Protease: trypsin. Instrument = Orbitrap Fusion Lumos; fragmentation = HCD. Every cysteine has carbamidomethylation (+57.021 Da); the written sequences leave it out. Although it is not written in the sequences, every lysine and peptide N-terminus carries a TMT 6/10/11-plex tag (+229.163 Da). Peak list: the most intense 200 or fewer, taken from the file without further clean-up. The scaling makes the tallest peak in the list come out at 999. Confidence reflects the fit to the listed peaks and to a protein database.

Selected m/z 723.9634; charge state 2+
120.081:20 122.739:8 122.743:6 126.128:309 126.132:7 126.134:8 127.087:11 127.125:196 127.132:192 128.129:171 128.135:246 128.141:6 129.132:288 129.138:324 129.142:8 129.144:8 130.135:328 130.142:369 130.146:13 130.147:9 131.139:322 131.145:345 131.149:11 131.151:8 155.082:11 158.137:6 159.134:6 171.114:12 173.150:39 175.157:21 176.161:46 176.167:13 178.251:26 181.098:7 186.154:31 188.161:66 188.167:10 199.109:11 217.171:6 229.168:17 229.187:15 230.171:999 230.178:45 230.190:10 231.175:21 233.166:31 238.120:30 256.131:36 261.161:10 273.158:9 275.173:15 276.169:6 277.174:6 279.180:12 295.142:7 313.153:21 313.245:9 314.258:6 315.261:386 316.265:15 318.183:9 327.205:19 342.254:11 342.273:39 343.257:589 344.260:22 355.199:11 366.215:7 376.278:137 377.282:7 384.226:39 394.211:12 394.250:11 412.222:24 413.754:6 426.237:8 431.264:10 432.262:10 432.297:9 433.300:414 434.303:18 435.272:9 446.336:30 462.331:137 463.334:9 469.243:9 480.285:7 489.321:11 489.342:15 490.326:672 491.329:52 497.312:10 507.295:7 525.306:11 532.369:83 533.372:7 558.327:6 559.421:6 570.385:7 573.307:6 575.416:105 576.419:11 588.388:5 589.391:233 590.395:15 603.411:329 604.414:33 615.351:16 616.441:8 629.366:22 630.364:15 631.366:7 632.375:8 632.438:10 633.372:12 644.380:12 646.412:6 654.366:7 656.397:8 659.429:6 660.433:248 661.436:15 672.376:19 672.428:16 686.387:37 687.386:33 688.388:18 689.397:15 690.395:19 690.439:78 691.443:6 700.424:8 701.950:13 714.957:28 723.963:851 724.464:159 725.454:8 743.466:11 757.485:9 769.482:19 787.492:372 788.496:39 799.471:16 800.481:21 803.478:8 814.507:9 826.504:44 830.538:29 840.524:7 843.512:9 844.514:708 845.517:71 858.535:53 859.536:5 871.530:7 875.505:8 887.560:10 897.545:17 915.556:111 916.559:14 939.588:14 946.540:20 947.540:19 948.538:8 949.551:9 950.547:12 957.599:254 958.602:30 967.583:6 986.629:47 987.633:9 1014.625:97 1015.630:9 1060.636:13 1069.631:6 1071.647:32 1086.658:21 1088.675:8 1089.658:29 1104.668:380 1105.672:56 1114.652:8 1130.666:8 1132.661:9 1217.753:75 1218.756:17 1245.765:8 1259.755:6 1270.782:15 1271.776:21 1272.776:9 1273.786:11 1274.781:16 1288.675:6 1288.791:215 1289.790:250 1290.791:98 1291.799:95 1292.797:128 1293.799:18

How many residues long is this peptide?
The peptide has 10 residues.

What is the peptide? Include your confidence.
* IFLGPTGVGK | 85%
* LFLGPTGVGK | 15%
Mass alone cannot separate the I and L versions.

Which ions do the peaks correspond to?
120.081 [F immonium]; 126.128 [reporter ion]; 126.132 [reporter ion]; 126.134 [reporter ion]; 127.087 [GP-CO internal]; 127.125 [reporter ion]; 127.132 [reporter ion]; 128.129 [reporter ion]; 128.135 [reporter ion]; 128.141 [reporter ion]; 129.132 [reporter ion]; 129.138 [reporter ion]; 129.142 [reporter ion]; 129.144 [reporter ion]; 130.135 [reporter ion]; 130.142 [reporter ion]; 130.146 [reporter ion]; 130.147 [reporter ion]; 131.139 [reporter ion]; 131.145 [reporter ion]; 131.149 [reporter ion]; 131.151 [reporter ion]; 155.082 [GP internal]; 171.114 [LG internal]; 181.098 [PT-H2O internal]; 199.109 [PT internal]; 230.171 [tag ion]; 231.175 [tag ion iso1]; 233.166 [FL-CO internal]; 238.120 [GPT-H2O internal]; 256.131 [GPT internal]; 261.161 [FL internal]; 313.153 [GPTG internal]; 315.261 [a1]; 316.265 [a1 iso1]; 318.183 [FLG internal]; 343.257 [b1]; 344.260 [b1 iso1]; 355.199 [PTGV internal]; 376.278 [y1]; 377.282 [y1 iso1]; 394.250 [y6(2+)]; 412.222 [PTGVG internal]; 413.754 [y7-H2O(2+)]; 433.300 [y2]; 434.303 [y2 iso1]; 462.331 [a2]; 463.334 [a2 iso1]; 490.326 [b2]; 491.329 [b2 iso1]; 532.369 [y3]; 533.372 [y3 iso1]; 575.416 [a3]; 576.419 [a3 iso1]; 589.391 [y4]; 590.395 [y4 iso1]; 603.411 [b3]; 604.414 [b3 iso1]; 632.438 [a4]; 660.433 [b4]; 661.436 [b4 iso1]; 672.428 [y5-H2O]; 690.439 [y5]; 691.443 [y5 iso1]; 714.957 [prec-H2O(2+)]; 723.963 [prec(2+)]; 724.464 [prec(2+) iso1]; 757.485 [b5]; 769.482 [y6-H2O]; 787.492 [y6]; 788.496 [y6 iso1]; 826.504 [y7-H2O]; 830.538 [a6]; 840.524 [b6-H2O]; 844.514 [y7]; 845.517 [y7 iso1]; 858.535 [b6]; 859.536 [b6 iso1]; 887.560 [a7]; 897.545 [b7-H2O]; 915.556 [b7]; 916.559 [b7 iso1]; 939.588 [y8-H2O]; 957.599 [y8]; 958.602 [y8 iso1]; 986.629 [a8]; 987.633 [a8 iso1]; 1014.625 [b8]; 1015.630 [b8 iso1]; 1071.647 [b9]; 1086.658 [y9-H2O]; 1104.668 [y9]; 1105.672 [y9 iso1]

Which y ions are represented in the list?
y1, y2, y3, y4, y5, y6, y7, y8 and y9.

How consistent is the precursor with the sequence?
The deviation from the calculated m/z of 723.9579 is +7.6 ppm.

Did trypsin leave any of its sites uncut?
No missed cleavages.